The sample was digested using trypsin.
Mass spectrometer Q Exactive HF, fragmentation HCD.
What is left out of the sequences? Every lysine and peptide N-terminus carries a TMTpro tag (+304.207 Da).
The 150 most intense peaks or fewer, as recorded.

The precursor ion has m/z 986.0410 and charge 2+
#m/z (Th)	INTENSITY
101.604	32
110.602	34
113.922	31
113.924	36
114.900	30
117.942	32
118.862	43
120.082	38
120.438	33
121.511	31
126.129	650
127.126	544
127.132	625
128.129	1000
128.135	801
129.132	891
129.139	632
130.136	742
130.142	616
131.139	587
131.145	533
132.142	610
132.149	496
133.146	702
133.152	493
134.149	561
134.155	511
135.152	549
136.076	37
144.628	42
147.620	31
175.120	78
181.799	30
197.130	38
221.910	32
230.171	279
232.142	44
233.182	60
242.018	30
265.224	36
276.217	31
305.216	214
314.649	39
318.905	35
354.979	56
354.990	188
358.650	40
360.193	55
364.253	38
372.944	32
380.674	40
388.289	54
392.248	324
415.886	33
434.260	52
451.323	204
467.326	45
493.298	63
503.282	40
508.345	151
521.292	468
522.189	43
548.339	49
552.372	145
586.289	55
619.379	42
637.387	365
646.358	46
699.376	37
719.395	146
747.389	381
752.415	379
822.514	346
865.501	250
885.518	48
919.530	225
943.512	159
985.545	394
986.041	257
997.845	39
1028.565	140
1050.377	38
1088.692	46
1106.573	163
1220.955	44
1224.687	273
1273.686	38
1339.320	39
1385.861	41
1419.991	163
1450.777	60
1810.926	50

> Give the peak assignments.
y1: 451.323
y2: 508.345
y3: 637.387
y4: 752.415
y5: 865.501
y6: 1028.565
y8: 1224.687
y10: 1450.777
b1: 392.248
b2: 521.292
b4: 747.389
b6: 943.512
b7: 1106.573
y3-H2O: 619.379
b2-H2O: 503.282
a1: 364.253
a2: 493.298
a4: 719.395
prec++: 986.041
internal-PV: 197.130
internal-PVY: 360.193
internal-PEPVY: 586.289
internal-PEPVYI: 699.376
imm Y: 136.076
whole tag: 305.216
reporter: 126.129
reporter: 127.126
reporter: 127.132
reporter: 128.129
reporter: 128.135
reporter: 129.132
reporter: 129.139
reporter: 130.136
reporter: 130.142
reporter: 131.139
reporter: 131.145
reporter: 132.142
reporter: 132.149
reporter: 133.146
reporter: 133.152
reporter: 134.149
reporter: 134.155
reporter: 135.152

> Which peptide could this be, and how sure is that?
SEPEPVYIDEGK
Estimated confidence: 0.99

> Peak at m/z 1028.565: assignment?
That peak, m/z 1028.565, is y6: the last 6 residues (YIDEGK), charge 1+.

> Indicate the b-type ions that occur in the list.
b1, b2, b4, b6 and b7.

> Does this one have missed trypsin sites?
No, none.